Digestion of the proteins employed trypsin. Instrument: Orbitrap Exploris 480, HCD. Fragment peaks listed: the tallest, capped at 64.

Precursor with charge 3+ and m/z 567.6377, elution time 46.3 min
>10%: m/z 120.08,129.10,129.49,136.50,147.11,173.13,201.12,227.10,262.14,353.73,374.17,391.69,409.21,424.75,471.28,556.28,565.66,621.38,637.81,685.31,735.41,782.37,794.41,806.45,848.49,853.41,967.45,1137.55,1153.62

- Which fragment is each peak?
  {"y1 +K": 147.11, "y2 +D": 262.14, "y3 +F": 409.21, "y4 +F": 556.28, "y5 +E": 685.31, "y6 +P": 782.37, "y6++": 391.69, "y7 +A": 853.41, "y8 +N": 967.45, "y10 +GL": 1137.55, "y11++ +H": 637.81, "y14++ +SIL": 794.41, "b2 +LS": 201.12, "b8": 848.49, "b8++": 424.75, "y1-H2O": 129.10, "a2": 173.13, "PE internal": 227.10, "PEF internal": 374.17, "immonium F": 120.08}

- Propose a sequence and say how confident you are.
  LSILHGLNAPEFFDK, 99%

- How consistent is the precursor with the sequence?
  Using the theoretical m/z of 567.6384, one obtains an error of -1.2 ppm.

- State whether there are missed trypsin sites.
  Missed cleavages: none.